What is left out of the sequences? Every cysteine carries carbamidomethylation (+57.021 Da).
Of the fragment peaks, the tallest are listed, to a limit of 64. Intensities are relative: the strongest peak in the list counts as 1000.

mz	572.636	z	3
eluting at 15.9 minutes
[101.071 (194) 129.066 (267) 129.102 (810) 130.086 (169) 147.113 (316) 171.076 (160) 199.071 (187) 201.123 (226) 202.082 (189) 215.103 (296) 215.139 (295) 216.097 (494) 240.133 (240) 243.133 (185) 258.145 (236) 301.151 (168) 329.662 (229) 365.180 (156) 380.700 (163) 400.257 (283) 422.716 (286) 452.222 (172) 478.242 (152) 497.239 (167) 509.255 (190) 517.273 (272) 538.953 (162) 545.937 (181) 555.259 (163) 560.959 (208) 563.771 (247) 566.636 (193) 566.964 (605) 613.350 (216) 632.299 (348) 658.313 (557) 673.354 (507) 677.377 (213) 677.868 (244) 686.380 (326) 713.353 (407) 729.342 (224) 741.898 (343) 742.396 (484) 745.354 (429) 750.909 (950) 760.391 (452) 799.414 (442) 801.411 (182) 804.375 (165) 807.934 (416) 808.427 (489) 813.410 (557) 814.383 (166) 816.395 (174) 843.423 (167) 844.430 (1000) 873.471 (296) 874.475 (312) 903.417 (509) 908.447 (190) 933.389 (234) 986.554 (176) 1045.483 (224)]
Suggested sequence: TNEEQKIIKDNQQK [99%]
PTMs: none | Intensity explained: 47% | Observed mass: 1714.886 Da | Residues whose order the peaks leave open: E4-K6, N11-Q13
What each peak is: 750.909 -> y12 2+, 129.102 -> y1-H2O, 566.964 -> p-NH3 3+, 216.097 -> b2, 742.396 -> y6-H2O, 760.391 -> y6, 799.414 -> y13-NH3 2+, 807.934 -> y13 2+, 632.299 -> y5, 741.898 -> y12-H2O 2+, 686.380 -> y11 2+, 147.113 -> y1, 874.475 -> y7 13C, 873.471 -> y7, 517.273 -> y4, 677.868 -> y11-NH3 2+, 258.145 -> y2-NH3, 613.350 -> y10-NH3 2+, 677.377 -> y11-H2O 2+, 101.071 -> immonium Q, 566.636 -> p-H2O 3+, 199.071 -> b2-NH3, 986.554 -> y8, 130.086 -> y1-NH3, 843.423 -> b7, 380.700 -> y6 2+, 538.953 -> y13 3+

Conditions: Experimental condition: run type: standard. Fragmentation type: HCD. These are synthetic peptides, not a digest.